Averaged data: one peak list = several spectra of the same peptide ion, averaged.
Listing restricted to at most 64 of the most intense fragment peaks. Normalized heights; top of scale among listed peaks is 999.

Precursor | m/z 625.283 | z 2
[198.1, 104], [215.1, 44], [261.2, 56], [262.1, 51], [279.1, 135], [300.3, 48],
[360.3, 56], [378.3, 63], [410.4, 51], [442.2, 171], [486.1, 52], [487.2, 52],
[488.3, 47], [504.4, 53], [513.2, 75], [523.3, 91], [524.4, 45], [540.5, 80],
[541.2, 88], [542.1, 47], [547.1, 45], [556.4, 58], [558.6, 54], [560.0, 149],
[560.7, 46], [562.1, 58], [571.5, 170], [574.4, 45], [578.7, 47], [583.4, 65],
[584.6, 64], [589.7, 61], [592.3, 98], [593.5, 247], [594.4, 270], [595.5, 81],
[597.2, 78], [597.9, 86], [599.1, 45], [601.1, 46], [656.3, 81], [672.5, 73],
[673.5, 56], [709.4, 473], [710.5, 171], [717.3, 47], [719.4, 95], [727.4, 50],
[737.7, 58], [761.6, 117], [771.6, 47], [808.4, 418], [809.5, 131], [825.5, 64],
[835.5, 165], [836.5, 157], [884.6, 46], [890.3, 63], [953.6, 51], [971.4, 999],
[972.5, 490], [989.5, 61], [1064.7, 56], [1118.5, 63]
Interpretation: MM(ox)YVDAYVNK
Match probability: 95%
Also possible: M(ox)MYVDAYVNK (5%)
These differ only in where the modification sits.
PTMs: oxidation on M2
Elemental formula: C55H84N12O17S2
Explained intensity: 58%
Protein's organism: Escherichia coli
Stretches of unproven order: N9-K10
Annotation for the leading candidate:
261.2: y(2)
279.1: b(2)
360.3: y(3)
442.2: b(3)
513.2: a(4)
523.3: y(4)
541.2: b(4)
560.0: y(9)^2
594.4: y(5)
595.5: y(5) iso1
656.3: b(5)
709.4: y(6)
710.5: y(6) iso1
727.4: b(6)
808.4: y(7)
809.5: y(7) iso1
890.3: b(7)
971.4: y(8)
972.5: y(8) iso1
989.5: b(8)
1118.5: y(9)

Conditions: Biological source: Escherichia coli. The spectra were recorded with CID fragmentation. Low-resolution MS/MS; allow 0.5 m/z on fragment masses.